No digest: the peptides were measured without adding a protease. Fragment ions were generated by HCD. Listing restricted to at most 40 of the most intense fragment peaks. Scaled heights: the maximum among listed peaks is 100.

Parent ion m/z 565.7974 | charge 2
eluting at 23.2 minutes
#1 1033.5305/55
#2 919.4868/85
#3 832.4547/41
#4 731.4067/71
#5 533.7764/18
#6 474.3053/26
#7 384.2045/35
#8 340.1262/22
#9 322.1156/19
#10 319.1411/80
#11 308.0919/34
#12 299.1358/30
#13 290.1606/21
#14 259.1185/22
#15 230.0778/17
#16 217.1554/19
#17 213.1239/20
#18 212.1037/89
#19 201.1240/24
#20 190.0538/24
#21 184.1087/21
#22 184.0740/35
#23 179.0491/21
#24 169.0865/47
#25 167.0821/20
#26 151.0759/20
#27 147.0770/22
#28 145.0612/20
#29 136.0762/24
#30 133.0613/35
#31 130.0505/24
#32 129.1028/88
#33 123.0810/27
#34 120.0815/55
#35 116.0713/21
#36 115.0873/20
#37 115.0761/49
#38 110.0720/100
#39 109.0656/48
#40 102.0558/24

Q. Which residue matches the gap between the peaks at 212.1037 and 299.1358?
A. The interval measures 87.0321 and matches serine (S), residue mass 87.0320.

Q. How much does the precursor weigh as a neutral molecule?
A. Result 1129.580 Da; calc: (m/z − 1.00728) × 2.

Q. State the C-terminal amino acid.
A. V = valine.

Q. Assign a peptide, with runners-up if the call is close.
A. PNSTGAEIRSV
Assignment confidence: firm

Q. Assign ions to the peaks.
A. 102.0558 E immonium, 184.1087 a2, 212.1037 b2, 299.1358 b3, 474.3053 y4, 731.4067 y7, 832.4547 y8, 919.4868 y9, 1033.5305 y10

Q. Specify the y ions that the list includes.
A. y4, y7, y8, y9 and y10.

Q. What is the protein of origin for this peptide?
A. 26S proteasome regulatory subunit 7 (Psmc2, P46471), residues 378 to 388.

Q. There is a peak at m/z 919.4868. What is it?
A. The peak at m/z 919.4868 belongs to y9, i.e. the last 9 residues (STGAEIRSV), charge 1+.

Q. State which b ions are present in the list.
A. b2 and b3.